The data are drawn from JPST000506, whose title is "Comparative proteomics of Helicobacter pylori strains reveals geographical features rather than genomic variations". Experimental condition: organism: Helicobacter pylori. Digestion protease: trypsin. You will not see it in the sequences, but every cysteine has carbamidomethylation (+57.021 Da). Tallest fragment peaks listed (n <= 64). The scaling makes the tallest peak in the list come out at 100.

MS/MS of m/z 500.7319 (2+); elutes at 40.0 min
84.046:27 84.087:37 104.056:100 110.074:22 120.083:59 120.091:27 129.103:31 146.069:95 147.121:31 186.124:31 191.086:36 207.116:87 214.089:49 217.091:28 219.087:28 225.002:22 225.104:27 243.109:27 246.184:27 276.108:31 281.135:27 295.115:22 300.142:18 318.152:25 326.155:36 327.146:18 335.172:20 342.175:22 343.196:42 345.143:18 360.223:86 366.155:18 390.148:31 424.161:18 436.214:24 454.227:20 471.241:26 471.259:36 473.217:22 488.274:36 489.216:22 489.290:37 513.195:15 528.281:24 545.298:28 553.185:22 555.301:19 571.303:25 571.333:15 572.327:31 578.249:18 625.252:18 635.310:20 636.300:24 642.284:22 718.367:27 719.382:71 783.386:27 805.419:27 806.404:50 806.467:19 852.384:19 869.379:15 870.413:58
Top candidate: MSFM[Oxidation]QNVK (prob. 75%); M[Oxidation]SFMQNVK (prob. 20%)
These differ only in where the modification sits.
Source protein: Phosphoglycerate kinase (pgk, P56154)
Protein positions: 5-12
Measured neutral mass: 999.449 Da
Identified fragments (first sequence):
- 246.18: y2
- 360.22: y3
- 488.27: y4
- 635.31: y5
- 366.16: b3
- 129.10: y1-H2O
- 343.20: y3-NH3
- 471.26: y4-NH3
- 805.42: y7-CH4SO
- 852.38: y7-NH3
- 191.09: a2
- 120.08: Imm-F